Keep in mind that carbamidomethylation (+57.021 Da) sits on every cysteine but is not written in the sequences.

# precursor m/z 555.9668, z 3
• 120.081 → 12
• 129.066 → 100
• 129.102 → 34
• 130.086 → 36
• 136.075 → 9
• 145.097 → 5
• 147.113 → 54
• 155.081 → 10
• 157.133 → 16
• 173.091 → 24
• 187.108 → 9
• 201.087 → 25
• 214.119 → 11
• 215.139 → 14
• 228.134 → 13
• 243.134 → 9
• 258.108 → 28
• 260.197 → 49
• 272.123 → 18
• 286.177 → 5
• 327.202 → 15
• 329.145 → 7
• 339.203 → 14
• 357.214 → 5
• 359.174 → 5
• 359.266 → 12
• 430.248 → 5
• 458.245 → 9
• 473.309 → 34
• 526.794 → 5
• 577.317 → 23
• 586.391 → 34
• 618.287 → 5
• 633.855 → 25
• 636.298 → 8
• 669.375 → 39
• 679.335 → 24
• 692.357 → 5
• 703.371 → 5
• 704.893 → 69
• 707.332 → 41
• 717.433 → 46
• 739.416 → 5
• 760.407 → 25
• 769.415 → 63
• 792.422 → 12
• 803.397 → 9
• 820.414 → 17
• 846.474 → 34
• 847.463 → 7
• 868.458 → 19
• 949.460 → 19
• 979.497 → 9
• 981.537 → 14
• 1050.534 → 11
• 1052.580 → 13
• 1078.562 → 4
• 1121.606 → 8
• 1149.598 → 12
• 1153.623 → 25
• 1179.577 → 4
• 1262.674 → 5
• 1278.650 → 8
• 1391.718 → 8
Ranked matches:
* GAEAALTALEMINVLK plus a sodium ion in place of a proton (+21.982 Da), site not determined - strong
Source protein: 6,7-dimethyl-8-ribityllumazine synthase (ribH, P61717) | Taxon: Escherichia coli | Measured neutral mass: 1664.879 Da
Fragment matches: b2 at 129.066, y1-H2O at 129.102, y1-NH3 at 130.086, internal-TA-CO at 145.097, y1 at 147.113, internal-TA-H2O at 155.081, internal-TA at 173.091, internal-AE at 201.087, internal-NV at 214.119, internal-LT at 215.139, internal-IN at 228.134, b3 at 258.108, y2 at 260.197, internal-AEA at 272.123, internal-ALT at 286.177, internal-INV at 327.202, b4 at 329.145, internal-AALT at 357.214, internal-MIN at 359.174, y3 at 359.266, internal-MINV at 458.245, y4 at 473.309, y9++ at 526.794, y10++ at 577.317, y5 at 586.391, y11++ at 633.855, y12++ at 669.375, y13++ at 704.893, y6 at 717.433, y14-H2O++ at 760.407, y14++ at 769.415, y7 at 868.458, b10 at 949.460, y8 at 981.537, y9 at 1052.580, y10 at 1153.623

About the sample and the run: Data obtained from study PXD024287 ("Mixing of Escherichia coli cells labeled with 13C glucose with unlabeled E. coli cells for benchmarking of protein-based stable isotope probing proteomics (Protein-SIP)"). Sample organism: Escherichia coli. Sample details: strain: K-12; material: cell pellet; medium: M9 minimal medium with glucose. Peptides were produced with trypsin as the protease. Which instrument and fragmentation? Q Exactive Plus and HCD.